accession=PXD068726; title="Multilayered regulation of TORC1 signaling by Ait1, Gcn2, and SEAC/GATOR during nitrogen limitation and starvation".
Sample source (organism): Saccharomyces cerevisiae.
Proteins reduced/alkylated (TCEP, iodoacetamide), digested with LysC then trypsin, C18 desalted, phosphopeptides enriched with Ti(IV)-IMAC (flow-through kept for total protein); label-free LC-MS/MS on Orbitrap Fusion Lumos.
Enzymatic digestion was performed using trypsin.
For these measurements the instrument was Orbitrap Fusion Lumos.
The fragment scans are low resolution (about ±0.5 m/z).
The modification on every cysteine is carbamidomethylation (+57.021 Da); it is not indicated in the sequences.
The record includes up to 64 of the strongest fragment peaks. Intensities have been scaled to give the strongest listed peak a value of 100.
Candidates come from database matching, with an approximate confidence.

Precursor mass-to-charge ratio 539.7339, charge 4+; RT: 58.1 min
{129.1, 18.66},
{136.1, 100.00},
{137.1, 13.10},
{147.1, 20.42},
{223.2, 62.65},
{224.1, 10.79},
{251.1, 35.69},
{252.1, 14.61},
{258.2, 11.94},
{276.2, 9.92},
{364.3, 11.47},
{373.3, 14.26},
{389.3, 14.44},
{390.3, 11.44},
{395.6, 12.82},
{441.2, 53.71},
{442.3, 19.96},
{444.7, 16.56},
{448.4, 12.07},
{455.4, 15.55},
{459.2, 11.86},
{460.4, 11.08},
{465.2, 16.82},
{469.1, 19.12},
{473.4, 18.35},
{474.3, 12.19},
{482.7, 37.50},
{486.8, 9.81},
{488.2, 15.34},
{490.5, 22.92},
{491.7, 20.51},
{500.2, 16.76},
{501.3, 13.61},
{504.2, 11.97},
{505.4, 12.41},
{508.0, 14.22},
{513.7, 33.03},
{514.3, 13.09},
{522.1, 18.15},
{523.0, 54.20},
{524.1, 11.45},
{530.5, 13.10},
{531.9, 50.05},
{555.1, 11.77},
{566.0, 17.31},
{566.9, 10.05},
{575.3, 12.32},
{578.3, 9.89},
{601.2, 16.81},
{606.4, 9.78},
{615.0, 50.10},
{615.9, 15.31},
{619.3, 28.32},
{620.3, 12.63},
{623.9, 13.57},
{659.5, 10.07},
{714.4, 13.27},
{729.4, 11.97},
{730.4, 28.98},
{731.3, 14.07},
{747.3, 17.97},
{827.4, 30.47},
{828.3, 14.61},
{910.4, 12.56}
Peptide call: T[Phospho]RSNPHDSSPSYQDDLEK [95%]
PTMs: phosphorylation on T1
Calculated mass: 2154.8855 Da
Precursor error: +9.7 ppm
Bonds covered: 10 of 17
Source protein: Epsin-2 (ENT2, Q05785)
Species: Saccharomyces cerevisiae
Fragment matches:
* 136.1 = Imm-Y
* 147.1 = y1
* 258.2 = y2-18
* 276.2 = y2
* 389.3 = y3
* 395.6 = b7-98^2
* 441.2 = b4-98
* 442.3 = b4-98 M+1
* 444.7 = b7^2
* 482.7 = b9-98^2
* 488.2 = b8^2
* 504.2 = y4
* 522.1 = b4-17
* 531.9 = b9^2
* 619.3 = y5
* 620.3 = y5 M+1
* 623.9 = b11^2
* 730.4 = y6-17
* 731.3 = y6-17 M+1
* 747.3 = y6
* 910.4 = y7